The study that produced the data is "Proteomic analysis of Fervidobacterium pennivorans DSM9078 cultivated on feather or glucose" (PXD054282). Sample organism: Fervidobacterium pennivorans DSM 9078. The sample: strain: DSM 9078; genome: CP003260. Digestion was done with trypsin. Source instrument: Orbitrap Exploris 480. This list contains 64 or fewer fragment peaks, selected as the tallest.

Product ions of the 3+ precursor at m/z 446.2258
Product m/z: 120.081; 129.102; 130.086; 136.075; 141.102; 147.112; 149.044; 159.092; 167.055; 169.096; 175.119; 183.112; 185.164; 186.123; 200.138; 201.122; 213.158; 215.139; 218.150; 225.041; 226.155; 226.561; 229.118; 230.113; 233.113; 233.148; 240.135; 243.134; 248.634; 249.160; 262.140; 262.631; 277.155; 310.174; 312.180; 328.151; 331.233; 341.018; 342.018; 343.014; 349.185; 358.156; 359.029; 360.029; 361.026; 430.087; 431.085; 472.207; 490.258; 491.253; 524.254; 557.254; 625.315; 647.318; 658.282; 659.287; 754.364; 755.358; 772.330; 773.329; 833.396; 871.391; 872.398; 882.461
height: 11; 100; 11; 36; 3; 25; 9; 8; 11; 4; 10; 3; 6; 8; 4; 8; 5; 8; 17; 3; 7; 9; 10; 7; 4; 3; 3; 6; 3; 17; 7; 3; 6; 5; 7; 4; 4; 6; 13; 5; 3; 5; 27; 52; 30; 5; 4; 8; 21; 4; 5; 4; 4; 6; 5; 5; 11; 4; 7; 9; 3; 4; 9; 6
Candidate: IEDPKESDLYK 0.99
Modified residues: none | Elemental formula: C59H93N13O22 | Monoisotopic mass: 1335.6558 Da | Error: -0.2 ppm | Backbone bonds with an ion: 7 of 10 | From protein: Lon protease (lon, H9UA14) | Residues: 88-98 | Species: Fervidobacterium pennivorans | Termini: one end was not made by the enzyme | Order taken from the database: I1-E2, S7-L9
Ions assigned: 129.102 y1-H2O, 136.075 Y immonium, 147.112 y1, 490.258 y8^2, 754.364 y6, 130.086 y1-NH3, 215.139 a2, 243.134 b2, 882.461 y7, 310.174 y2, 358.156 b3, 557.254 internal PKESD, 625.315 y5